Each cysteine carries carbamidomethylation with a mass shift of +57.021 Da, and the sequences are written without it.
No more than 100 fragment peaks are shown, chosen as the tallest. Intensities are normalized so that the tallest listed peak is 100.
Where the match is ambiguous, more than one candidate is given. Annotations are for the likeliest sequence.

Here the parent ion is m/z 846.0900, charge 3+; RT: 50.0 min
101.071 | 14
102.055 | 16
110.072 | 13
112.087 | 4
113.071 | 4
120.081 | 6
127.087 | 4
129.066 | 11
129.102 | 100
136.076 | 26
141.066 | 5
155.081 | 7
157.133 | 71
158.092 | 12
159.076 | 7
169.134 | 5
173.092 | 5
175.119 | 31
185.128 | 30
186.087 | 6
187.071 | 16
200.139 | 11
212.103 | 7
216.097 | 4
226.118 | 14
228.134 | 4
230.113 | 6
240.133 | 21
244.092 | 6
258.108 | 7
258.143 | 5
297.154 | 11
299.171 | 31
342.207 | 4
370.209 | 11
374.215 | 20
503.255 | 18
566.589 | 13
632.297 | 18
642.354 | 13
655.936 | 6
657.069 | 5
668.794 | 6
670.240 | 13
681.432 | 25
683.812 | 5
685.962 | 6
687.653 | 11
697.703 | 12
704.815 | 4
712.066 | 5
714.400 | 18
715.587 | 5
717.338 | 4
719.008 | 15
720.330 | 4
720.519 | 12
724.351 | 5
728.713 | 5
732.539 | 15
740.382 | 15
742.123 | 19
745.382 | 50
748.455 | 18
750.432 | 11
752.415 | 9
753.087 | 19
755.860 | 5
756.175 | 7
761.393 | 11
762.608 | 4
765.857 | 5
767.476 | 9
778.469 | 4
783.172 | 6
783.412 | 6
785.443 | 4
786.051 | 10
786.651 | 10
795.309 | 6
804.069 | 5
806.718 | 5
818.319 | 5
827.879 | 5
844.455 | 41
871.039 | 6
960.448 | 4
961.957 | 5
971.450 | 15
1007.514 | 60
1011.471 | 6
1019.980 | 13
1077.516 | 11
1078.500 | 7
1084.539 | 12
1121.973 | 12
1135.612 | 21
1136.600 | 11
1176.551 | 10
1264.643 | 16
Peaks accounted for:
175.119 → y_1+ +R
374.215 → y_3+ +AQ
503.255 → y_4+ +E
632.297 → y_5+ +E
745.382 → y_6+ +L
844.455 → y_7+ +V
1007.514 → y_8+ +Y
1135.612 → y_9+ +K
1264.643 → y_10+ +E
1019.980 → y_17++
185.128 → b_2+ +AI
299.171 → b_3+ +N
370.209 → b_4+ +A
158.092 → y_1-NH3+
1011.471 → y_17-NH3++
157.133 → a_2+
101.071 → immonium Q
102.055 → immonium E
112.087 → immonium R-NH3
136.076 → immonium Y
Peptide: AINAKDQTEATQ(+0.98)EKYVLEEAQR - 50%; AINAKDQ(+0.98)TEATQEKYVLEEAQR - 45%
Same sequence; the site is what is uncertain.
Protein: Oxysterol-binding protein-related protein 8 (OSBPL8, Q9BZF1)
Position in protein: 693-714

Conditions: Organism of origin: Homo sapiens. The sample: material: peripheral blood mononuclear cells; treatment: inflammatory stimulation; extract: nuclear proteins; method: Q Exactive LC-MS/MS. Enzyme used for proteolysis: trypsin. The experiment used HCD for fragmentation.